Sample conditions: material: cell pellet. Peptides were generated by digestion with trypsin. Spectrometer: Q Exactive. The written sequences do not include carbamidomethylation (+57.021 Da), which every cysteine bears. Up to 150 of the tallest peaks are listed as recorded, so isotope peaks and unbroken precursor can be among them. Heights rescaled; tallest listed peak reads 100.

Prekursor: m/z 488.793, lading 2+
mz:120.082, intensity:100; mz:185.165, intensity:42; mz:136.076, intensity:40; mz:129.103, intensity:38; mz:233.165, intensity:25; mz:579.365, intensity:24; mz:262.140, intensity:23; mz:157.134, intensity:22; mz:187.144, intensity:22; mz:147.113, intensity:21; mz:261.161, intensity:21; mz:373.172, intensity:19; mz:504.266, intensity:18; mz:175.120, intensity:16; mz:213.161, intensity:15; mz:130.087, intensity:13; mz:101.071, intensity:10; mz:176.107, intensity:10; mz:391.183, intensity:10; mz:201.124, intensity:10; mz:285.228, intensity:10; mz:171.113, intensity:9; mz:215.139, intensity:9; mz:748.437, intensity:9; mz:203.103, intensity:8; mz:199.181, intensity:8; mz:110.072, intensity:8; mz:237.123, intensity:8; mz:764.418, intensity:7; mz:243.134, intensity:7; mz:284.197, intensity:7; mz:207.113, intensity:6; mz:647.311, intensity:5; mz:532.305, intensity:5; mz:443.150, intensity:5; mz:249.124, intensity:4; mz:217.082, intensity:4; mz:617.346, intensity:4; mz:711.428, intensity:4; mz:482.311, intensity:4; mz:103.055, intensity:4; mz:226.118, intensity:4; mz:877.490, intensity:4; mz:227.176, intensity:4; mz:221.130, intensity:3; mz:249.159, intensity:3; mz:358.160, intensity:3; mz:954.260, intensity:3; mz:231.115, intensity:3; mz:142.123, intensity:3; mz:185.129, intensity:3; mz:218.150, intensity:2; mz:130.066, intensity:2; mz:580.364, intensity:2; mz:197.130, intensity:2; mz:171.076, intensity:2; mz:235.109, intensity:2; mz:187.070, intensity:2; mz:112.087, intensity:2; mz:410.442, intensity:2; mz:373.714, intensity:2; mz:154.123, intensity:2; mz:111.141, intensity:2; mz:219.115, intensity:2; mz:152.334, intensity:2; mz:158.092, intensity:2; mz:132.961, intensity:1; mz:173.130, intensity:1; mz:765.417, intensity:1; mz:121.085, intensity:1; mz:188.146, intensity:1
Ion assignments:
mz,ion
120.082,immonium F
121.085,immonium F iso1
129.103,y1-H2O
130.087,y1-NH3
147.113,y1
185.165,a2
213.161,b2
262.140,y2
358.160,internal IED
373.172,y3-H2O
391.183,y3
504.266,y4
617.346,y5
764.418,y6
765.417,y6 iso1
Likeliest peptide: VLFIIEDK 99%
Elemental formula: C47H77N9O13; Calculated mass: 975.5641 Da; Share of listed intensity explained: 45%; Backbone bonds with an ion: 6 of 7; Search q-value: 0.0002; Order not shown by the fragments: V1-L2